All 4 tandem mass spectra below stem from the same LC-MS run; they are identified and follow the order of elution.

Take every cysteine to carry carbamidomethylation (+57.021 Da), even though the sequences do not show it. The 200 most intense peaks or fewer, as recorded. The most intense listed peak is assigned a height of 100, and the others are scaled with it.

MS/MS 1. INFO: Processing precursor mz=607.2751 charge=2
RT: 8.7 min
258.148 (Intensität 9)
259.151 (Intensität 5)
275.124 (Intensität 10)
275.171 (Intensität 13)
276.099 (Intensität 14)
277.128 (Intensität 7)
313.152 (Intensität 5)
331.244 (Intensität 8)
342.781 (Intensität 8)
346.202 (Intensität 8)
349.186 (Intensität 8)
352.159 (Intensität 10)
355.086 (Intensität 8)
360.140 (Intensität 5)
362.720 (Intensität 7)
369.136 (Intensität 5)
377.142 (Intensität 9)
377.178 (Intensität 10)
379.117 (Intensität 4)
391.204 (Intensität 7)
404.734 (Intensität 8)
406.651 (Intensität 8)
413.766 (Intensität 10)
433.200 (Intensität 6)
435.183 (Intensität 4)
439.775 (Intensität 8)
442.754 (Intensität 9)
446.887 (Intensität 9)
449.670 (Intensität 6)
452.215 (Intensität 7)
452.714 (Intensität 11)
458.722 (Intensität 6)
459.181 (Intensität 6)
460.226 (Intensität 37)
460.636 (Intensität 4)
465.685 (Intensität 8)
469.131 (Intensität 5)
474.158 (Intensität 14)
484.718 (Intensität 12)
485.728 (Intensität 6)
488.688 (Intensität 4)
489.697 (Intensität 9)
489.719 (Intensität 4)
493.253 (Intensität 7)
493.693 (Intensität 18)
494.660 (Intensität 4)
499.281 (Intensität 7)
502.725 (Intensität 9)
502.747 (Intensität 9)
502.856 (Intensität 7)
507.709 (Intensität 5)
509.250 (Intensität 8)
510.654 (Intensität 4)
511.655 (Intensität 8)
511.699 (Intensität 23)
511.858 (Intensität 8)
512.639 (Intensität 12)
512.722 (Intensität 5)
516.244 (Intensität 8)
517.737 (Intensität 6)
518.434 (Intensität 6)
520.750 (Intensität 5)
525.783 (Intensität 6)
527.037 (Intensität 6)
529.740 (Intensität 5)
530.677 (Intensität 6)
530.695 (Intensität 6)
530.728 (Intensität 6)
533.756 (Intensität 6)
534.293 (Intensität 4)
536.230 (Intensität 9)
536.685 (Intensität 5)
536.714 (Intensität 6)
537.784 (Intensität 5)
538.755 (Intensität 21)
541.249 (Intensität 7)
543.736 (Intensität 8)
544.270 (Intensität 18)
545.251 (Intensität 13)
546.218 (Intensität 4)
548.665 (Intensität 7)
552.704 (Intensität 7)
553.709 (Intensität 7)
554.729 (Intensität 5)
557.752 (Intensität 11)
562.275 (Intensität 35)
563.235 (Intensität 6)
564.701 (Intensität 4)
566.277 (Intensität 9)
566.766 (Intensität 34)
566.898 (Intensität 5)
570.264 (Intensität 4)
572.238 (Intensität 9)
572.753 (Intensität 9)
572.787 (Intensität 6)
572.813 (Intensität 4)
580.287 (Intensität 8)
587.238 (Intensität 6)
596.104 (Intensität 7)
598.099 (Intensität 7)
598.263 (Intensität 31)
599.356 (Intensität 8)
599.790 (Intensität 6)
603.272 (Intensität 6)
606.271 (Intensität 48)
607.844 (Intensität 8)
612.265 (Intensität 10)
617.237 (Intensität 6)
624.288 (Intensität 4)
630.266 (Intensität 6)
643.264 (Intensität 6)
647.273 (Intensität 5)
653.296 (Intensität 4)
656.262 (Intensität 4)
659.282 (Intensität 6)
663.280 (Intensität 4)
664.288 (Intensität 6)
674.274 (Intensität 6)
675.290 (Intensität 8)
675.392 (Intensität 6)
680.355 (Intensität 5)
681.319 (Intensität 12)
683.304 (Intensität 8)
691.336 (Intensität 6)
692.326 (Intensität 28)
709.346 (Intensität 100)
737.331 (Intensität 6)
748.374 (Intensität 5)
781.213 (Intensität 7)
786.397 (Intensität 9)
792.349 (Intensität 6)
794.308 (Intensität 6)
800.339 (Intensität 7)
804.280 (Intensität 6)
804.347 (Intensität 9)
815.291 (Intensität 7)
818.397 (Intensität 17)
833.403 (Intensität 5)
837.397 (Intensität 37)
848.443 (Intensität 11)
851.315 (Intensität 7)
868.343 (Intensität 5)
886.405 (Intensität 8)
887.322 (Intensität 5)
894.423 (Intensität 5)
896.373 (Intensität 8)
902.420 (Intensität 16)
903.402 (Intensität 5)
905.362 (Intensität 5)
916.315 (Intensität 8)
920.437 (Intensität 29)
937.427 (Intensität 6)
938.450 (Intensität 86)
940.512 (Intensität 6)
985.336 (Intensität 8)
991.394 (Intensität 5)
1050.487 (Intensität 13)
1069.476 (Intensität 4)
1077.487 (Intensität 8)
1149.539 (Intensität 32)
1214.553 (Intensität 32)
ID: M[Oxidation]QTQFTDAQK
Certainty: almost certain, 99%
Matched intensity: 29%
Bonds covered: 7 of 9
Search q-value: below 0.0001
Marked peaks:
m/z 258.148: y2-NH3
m/z 275.171: y2
m/z 276.099: b2
m/z 346.202: y3
m/z 377.142: b3
m/z 377.178: int. TQF
m/z 435.183: int. FTDA
m/z 533.756: y9(2+)
m/z 544.270: y5-H2O
m/z 545.251: y5-NH3
m/z 562.275: y5
m/z 598.263: parent-H2O(2+)
m/z 691.336: y6-H2O
m/z 692.326: y6-NH3
m/z 709.346: y6
m/z 804.347: b7-CH4SO
m/z 837.397: y7
m/z 851.315: b7-NH3
m/z 868.343: b7
m/z 920.437: y8-H2O
m/z 938.450: y8

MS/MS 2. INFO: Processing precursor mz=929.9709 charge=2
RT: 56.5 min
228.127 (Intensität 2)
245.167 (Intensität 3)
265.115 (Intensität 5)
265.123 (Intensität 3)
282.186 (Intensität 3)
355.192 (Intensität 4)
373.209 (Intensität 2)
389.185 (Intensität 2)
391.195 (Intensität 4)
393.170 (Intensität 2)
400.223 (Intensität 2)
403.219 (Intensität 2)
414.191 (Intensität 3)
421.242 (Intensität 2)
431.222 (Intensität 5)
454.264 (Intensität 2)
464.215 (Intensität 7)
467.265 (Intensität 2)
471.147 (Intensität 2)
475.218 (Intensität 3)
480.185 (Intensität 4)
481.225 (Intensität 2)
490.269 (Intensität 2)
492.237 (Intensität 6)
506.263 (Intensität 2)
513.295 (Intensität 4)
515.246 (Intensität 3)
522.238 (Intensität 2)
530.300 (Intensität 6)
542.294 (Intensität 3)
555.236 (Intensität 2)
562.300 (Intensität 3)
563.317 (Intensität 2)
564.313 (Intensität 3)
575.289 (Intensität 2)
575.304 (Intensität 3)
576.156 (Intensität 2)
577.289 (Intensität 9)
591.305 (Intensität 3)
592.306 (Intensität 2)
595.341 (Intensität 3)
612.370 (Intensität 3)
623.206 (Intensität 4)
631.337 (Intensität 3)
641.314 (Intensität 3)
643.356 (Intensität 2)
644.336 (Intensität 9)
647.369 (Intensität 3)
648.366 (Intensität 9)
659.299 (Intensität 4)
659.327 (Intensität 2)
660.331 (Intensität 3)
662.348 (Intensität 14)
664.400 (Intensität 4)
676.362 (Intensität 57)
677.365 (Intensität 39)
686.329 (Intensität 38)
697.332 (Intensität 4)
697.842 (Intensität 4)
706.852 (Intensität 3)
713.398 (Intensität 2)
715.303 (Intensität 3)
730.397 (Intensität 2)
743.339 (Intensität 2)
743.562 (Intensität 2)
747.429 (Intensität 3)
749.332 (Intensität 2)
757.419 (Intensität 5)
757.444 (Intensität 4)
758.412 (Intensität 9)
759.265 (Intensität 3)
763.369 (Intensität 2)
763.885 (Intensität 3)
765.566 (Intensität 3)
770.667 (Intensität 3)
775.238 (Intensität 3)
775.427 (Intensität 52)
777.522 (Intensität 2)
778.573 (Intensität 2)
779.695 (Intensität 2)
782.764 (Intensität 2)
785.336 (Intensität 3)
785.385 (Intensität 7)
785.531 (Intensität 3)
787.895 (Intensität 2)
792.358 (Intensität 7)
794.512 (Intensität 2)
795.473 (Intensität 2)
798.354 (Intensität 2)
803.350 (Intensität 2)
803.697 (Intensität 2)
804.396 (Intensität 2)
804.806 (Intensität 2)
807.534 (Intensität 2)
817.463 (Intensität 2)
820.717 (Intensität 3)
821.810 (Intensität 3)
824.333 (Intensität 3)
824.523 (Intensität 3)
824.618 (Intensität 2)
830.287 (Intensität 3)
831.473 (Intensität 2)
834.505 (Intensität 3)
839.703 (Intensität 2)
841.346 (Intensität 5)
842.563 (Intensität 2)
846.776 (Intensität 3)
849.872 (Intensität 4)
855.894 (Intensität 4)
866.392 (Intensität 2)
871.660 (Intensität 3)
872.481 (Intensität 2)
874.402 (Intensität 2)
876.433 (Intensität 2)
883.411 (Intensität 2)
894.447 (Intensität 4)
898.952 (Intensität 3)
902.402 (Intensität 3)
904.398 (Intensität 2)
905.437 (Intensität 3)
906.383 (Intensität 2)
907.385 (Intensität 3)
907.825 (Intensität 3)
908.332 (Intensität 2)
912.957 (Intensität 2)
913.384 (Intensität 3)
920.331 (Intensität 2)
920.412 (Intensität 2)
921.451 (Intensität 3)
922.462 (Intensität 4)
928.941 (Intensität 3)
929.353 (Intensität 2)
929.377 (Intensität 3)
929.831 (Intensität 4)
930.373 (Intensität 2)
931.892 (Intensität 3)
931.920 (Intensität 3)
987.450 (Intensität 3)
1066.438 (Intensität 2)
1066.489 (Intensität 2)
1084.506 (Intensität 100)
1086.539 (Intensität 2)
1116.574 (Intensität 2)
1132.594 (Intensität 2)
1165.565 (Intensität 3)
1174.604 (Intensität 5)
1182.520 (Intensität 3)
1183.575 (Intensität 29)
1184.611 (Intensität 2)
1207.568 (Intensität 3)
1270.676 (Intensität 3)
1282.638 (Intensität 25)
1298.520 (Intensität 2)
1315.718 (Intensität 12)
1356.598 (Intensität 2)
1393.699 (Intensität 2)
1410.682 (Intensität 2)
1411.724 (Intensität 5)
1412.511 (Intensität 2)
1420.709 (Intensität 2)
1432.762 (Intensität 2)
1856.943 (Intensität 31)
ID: AITYQVVPSDVPSEEPK
Certainty: highly likely, 90%
Matched intensity: 49%
Bonds covered: 8 of 16
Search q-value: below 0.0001
Marked peaks:
m/z 265.115: int. TY
m/z 355.192: y3-H2O
m/z 373.209: y3
m/z 391.195: int. YQV
m/z 393.170: int. TYQ
m/z 431.222: b4-H2O
m/z 492.237: int. TYQV
m/z 577.289: b5
m/z 648.366: a6
m/z 659.327: b6-NH3
m/z 676.362: b6
m/z 677.365: b6 isotope
m/z 686.329: y6
m/z 697.332: y13-NH3(2+)
m/z 747.429: a7
m/z 757.419: b7-H2O
m/z 775.427: b7
m/z 872.481: b8
m/z 894.447: y16(2+)
m/z 921.451: parent-NH3(2+)
m/z 987.450: y9
m/z 1066.489: y10-H2O
m/z 1084.506: y10
m/z 1165.565: y11-H2O
m/z 1183.575: y11
m/z 1282.638: y12
m/z 1410.682: y13

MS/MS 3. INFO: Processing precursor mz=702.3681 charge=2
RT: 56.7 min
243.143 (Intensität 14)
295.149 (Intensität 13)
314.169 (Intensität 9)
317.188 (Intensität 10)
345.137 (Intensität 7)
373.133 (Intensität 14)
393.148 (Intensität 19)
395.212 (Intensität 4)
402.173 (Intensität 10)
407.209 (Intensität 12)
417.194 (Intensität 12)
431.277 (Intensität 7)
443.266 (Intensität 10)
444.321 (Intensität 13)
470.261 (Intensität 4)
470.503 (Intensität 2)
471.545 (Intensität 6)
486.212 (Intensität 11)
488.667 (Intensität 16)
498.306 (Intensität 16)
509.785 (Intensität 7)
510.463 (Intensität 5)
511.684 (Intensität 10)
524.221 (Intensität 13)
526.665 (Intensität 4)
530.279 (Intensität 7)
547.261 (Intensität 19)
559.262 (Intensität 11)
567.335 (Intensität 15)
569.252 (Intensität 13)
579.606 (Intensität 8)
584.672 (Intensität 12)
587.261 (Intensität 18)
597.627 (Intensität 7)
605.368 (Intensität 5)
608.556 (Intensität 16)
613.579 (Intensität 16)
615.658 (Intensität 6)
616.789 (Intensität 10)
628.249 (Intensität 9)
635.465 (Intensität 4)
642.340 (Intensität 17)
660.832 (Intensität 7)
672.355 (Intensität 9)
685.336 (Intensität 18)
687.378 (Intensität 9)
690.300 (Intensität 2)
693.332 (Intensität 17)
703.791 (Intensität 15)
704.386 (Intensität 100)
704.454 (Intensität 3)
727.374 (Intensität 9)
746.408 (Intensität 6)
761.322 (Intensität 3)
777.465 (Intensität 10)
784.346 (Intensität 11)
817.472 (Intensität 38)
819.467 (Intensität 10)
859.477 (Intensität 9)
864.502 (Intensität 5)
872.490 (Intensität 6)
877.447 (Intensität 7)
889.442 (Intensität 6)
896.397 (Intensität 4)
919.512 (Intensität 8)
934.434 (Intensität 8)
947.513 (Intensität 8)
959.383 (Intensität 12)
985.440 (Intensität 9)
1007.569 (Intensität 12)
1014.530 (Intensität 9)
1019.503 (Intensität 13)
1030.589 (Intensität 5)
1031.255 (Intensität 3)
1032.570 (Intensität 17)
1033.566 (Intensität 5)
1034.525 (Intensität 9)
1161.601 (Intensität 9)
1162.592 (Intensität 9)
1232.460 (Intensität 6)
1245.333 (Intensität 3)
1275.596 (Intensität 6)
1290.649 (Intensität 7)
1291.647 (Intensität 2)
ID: IEENTLSSELLR
Certainty: almost certain, 99%
Matched intensity: 30%
Bonds covered: 6 of 11
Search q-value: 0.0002
Marked peaks:
m/z 345.137: int. ENT
m/z 373.133: int. EEN
m/z 417.194: int. LSSE
m/z 486.212: b4
m/z 569.252: b5-H2O
m/z 587.261: b5
m/z 704.386: y6
m/z 817.472: y7
m/z 985.440: b9-H2O
m/z 1014.530: y9-H2O
m/z 1032.570: y9
m/z 1033.566: y9 isotope
m/z 1161.601: y10
m/z 1290.649: y11
m/z 1291.647: y11 isotope

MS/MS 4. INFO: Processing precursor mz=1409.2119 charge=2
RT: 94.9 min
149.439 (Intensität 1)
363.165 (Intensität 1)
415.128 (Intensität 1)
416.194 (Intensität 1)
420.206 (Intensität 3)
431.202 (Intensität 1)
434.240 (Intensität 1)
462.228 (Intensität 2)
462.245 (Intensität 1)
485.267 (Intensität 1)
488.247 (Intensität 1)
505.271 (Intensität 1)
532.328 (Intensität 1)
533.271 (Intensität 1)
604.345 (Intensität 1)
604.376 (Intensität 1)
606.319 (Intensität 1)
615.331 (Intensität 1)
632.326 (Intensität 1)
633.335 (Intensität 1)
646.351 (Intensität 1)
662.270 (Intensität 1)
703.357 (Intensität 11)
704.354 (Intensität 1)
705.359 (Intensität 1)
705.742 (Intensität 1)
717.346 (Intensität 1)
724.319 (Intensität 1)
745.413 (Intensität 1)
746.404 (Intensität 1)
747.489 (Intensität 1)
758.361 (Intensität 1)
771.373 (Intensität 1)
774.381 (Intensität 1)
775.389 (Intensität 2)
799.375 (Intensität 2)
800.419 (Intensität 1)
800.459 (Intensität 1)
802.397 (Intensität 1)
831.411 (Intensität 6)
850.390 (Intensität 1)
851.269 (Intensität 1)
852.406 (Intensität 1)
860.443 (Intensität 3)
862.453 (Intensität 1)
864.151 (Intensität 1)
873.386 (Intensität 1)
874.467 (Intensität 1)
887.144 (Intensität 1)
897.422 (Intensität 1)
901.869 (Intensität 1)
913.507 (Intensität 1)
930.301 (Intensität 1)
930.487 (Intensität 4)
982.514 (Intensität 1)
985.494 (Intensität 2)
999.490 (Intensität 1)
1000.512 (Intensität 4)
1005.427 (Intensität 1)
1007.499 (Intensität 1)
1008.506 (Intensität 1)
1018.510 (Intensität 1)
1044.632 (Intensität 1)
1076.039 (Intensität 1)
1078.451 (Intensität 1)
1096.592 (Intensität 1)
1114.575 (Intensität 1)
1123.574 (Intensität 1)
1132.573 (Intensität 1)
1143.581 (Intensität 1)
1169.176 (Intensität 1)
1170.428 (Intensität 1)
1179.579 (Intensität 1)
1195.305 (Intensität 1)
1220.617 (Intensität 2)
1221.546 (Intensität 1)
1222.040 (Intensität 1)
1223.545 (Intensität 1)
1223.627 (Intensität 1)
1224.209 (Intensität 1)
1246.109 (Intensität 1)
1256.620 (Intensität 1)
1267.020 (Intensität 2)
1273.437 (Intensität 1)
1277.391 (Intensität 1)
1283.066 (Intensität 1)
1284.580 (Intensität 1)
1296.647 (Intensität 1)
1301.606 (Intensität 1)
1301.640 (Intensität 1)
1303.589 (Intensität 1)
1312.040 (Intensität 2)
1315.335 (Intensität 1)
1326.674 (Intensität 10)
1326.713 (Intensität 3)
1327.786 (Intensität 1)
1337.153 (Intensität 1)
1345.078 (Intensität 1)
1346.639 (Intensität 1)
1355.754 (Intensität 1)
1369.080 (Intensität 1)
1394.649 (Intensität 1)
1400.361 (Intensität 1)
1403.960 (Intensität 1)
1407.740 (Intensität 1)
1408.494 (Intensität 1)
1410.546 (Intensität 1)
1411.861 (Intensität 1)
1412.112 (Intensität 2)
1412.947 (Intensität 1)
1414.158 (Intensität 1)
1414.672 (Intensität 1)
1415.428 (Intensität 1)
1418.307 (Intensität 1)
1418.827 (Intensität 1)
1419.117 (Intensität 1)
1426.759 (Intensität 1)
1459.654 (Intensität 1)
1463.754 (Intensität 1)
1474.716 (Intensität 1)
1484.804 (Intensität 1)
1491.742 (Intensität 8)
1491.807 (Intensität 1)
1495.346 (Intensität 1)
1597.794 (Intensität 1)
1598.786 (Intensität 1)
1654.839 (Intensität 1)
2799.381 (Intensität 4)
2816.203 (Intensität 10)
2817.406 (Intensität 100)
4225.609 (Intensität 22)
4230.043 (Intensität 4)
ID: FGSAVAVLDFNVDGVPDLAVGAPSVGSEK
Certainty: highly likely, 90%
Matched intensity: 56%
Bonds covered: 15 of 28
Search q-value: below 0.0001
Marked peaks:
m/z 363.165: b4
m/z 420.206: y4
m/z 462.228: b5
m/z 505.271: a6
m/z 533.271: b6
m/z 604.345: a7
m/z 606.319: y6
m/z 632.326: b7
m/z 703.357: y7
m/z 745.413: b8
m/z 774.381: y8
m/z 831.411: y9
m/z 860.443: b9
m/z 930.487: y10
m/z 1007.499: b10
m/z 1008.506: b10 isotope
m/z 1096.592: y12-H2O
m/z 1220.617: b12
m/z 1326.674: y14
m/z 1474.716: b15-NH3
m/z 1491.742: b15
m/z 1597.794: y17
m/z 2817.406: parent

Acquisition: The analysed material came from Bos taurus. Sample conditions: strain: Holstein (donor dams); material: pooled embryos; setting: developed in vivo; time: blastocyst. Proteins were subjected to digestion with trypsin. Note that the instrument was timsTOF Pro.